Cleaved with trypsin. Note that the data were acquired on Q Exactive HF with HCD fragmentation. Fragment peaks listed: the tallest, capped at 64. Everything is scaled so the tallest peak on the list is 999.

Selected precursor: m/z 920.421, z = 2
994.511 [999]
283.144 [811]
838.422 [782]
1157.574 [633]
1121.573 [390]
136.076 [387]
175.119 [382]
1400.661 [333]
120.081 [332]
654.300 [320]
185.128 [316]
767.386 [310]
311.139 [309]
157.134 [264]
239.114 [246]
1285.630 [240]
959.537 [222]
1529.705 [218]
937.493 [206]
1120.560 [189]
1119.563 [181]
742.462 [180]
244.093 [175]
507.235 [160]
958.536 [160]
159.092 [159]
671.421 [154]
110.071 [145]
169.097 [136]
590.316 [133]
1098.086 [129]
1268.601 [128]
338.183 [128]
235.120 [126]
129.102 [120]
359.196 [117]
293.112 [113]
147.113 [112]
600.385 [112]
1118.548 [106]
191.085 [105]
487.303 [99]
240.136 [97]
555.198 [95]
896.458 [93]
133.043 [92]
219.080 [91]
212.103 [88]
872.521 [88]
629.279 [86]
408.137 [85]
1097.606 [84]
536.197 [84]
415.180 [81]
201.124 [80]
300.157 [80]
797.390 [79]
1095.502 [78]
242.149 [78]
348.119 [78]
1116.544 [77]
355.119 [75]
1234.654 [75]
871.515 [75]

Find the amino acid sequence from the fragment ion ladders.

The precursor m/z of 920.421 at charge 2+ translates to a neutral mass of 1838.827 Da.

The y-ion series, read from the C-terminus, with a start of 19.018 (water plus a proton):
y1 175.119: +156.101 = R
y? 507.235: +332.116 = a gap that this step does not resolve
y? 654.300: +147.065 = F
y? 767.386: +113.086 = L/I
y? 838.422: +71.036 = A
y? 937.493: +99.071 = V
y? 994.511: +57.018 = G
y? 1157.574: +163.063 = Y
y? 1285.630: +128.056 = Q
y? 1400.661: +115.031 = D
y? 1529.705: +129.044 = E
Step from the final y ion to the whole peptide (MH+): 310.13 = maybe F + Y; order not shown

That gives [310.13 Da]EDQYGVALF[332.116 Da]R; these steps do not settle the rest. L stands for leucine or isoleucine, which have the same mass.

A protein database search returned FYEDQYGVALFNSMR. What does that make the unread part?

310.13: FY, 310.132 by calculation
332.116: NSM, 332.115 by calculation
Whole peptide: calculated 1838.830 Da, measured 1838.827.

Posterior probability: 0.99
Annotated peaks:
mz,ion
994.511,y9
283.144,a2
838.422,y7
1157.574,y10
136.076,Y immonium
175.119,y1
1400.661,y12
120.081,F immonium
654.300,y5
185.128,internal-AL
767.386,y6
311.139,b2
157.134,internal-AL-CO
1285.630,y11
1529.705,y13
937.493,y8
244.093,internal-DQ
507.235,y4
1268.601,y11-NH3
293.112,internal-YE
191.085,internal-SM-CO
219.080,internal-SM
408.137,internal-YED
536.197,internal-YEDQ